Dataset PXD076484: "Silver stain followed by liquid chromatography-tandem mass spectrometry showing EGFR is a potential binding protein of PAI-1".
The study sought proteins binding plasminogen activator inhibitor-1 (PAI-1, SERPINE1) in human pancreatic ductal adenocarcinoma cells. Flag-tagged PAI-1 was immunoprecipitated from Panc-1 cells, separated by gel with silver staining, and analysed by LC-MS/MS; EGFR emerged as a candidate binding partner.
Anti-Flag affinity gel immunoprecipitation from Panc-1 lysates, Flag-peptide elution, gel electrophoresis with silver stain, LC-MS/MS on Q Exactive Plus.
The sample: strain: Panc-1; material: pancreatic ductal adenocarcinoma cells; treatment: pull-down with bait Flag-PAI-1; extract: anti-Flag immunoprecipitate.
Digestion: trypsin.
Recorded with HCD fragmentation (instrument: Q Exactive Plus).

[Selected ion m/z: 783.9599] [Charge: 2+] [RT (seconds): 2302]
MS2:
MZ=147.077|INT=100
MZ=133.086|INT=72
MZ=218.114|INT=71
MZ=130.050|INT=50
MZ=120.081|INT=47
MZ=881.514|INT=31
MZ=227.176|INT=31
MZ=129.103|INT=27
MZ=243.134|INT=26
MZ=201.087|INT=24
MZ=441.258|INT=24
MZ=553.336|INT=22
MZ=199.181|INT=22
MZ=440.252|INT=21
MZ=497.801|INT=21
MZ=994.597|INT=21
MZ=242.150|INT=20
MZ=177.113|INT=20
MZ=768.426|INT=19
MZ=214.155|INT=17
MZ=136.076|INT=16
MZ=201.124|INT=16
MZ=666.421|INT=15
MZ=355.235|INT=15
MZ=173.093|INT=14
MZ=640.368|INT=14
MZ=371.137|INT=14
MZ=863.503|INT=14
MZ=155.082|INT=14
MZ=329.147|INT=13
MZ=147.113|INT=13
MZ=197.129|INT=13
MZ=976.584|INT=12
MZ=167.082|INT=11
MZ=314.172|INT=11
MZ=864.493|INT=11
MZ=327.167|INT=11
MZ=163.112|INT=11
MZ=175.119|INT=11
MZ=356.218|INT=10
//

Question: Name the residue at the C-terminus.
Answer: That is glutamine (Q).

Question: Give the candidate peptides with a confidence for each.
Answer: QLLSPGTALILLEAQ (secure)

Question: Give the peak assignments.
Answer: 147.077 y1 | 218.114 y2 | 130.050 y1-NH3 | 881.514 b9 | 227.176 internal-LL | 243.134 internal-LE | 201.087 y2-NH3 | 553.336 internal-PGTALI | 199.181 internal-LL-CO | 440.252 internal-PGTAL | 994.597 b10 | 242.150 b2 | 768.426 b8 | 214.155 a2 | 201.124 internal-LS | 355.235 b3 | 173.093 internal-TA | 863.503 b9-H2O | 155.082 internal-PG | 329.147 y3-H2O | 976.584 b10-H2O | 314.172 internal-LEA | 327.167 internal-PGTA | 356.218 internal-LLE

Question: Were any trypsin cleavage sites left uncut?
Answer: Missed cleavages: none.

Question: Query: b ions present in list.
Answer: b2, b3, b8, b9 and b10.